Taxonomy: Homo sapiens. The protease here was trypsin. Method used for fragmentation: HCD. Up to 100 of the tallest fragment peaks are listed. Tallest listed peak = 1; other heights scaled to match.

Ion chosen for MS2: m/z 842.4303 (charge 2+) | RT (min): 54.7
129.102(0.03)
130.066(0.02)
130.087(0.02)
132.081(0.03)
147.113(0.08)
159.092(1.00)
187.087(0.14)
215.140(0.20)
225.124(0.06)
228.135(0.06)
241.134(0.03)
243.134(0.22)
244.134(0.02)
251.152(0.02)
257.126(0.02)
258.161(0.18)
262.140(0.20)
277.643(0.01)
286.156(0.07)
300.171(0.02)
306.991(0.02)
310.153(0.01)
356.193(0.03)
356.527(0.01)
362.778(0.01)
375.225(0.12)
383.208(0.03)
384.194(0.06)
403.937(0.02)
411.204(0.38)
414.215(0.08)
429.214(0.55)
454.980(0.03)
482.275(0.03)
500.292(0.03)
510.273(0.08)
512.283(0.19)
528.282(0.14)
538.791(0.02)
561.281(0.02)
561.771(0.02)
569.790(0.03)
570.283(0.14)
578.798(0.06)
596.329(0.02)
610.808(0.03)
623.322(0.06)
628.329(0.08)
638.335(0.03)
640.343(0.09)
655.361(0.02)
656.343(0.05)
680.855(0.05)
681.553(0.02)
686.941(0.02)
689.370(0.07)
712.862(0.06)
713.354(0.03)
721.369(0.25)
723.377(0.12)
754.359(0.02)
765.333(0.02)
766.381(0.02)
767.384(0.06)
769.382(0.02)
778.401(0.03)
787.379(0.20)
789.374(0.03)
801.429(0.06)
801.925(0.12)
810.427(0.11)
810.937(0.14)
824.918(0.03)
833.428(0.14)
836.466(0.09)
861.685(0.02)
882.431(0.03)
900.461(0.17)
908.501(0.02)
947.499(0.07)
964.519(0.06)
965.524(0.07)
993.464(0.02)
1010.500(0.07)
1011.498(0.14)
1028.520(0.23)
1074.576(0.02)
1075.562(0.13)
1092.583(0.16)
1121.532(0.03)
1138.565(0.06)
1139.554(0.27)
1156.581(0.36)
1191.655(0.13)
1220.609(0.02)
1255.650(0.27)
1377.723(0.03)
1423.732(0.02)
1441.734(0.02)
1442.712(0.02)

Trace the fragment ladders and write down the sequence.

The neutral mass is 1682.846 Da for the 2+ precursor at m/z 842.4303.

y series, reading in from the C-terminus, initial value water plus a proton (19.018):
y1 147.113: +128.095 = K
y2 262.140: +115.027 = D
y3 375.225: +113.085 = L/I
y4 512.283: +137.058 = H
y5 640.343: +128.060 = Q
y6 787.379: +147.036 = M(+15.99)
y7 900.461: +113.082 = L/I
y8 1028.520: +128.059 = Q
y9 1156.581: +128.061 = Q
y10 1255.650: +99.069 = V
y11 1441.734: +186.084 = W
From the last y ion to the intact peptide (MH+): 242.12 = a gap that could be E + L/I, or K + N, or N + Q

Take a proton (1.007) as the start and read the b series from the N-terminus:
b2 243.134: +242.127 = a gap that could be E + L/I, or K + N
b3 429.214: +186.080 = W
b4 528.282: +99.068 = V
b5 656.343: +128.061 = Q

Together the steps give {242.127}WVQQLM[+15.9949]QHLDK, with each open stretch written as its mass. I and L are not distinguished.

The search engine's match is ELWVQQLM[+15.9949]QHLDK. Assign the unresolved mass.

242.127: EL, 242.127 by calculation
Peptide mass: 1682.845 Da (calculated).

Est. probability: 0.99
Peak identities: y1-H2O = 129.102, y1-NH3 = 130.087, y1 = 147.113, W immonium = 159.092, a2 = 215.140, b2-H2O = 225.124, internal VQ = 228.135, b2 = 243.134, internal HL = 251.152, internal QQ = 257.126, internal WV-CO = 258.161, y2 = 262.140, internal WV = 286.156, internal LW = 300.171, internal VQQ = 356.193, y3 = 375.225, b3-H2O = 411.204, internal WVQ = 414.215, b3 = 429.214, b4-H2O = 510.273, y4 = 512.283, b4 = 528.282, y9-H2O²⁺ = 569.790, y9-NH3²⁺ = 570.283, y9²⁺ = 578.798, y10-CH4SO²⁺ = 596.329, y5-NH3 = 623.322, y10²⁺ = 628.329, b5-H2O = 638.335, y5 = 640.343, b5 = 656.343, y11-CH4SO²⁺ = 689.370, y11-NH3²⁺ = 712.862, y11²⁺ = 721.369, y6-CH4SO = 723.377, b12²⁺ = 769.382, y6 = 787.379, prec-CH4SO²⁺ = 810.427, prec-H2O²⁺ = 833.428, y7-CH4SO = 836.466, y7 = 900.461, y8-CH4SO = 964.519, y8-CH4SO 13C = 965.524, y8-NH3 = 1011.498, y8 = 1028.520, y9-CH4SO = 1092.583, y9-H2O = 1138.565, y9-NH3 = 1139.554, y9 = 1156.581, y10-CH4SO = 1191.655, y10 = 1255.650, y11-CH4SO = 1377.723, y11 = 1441.734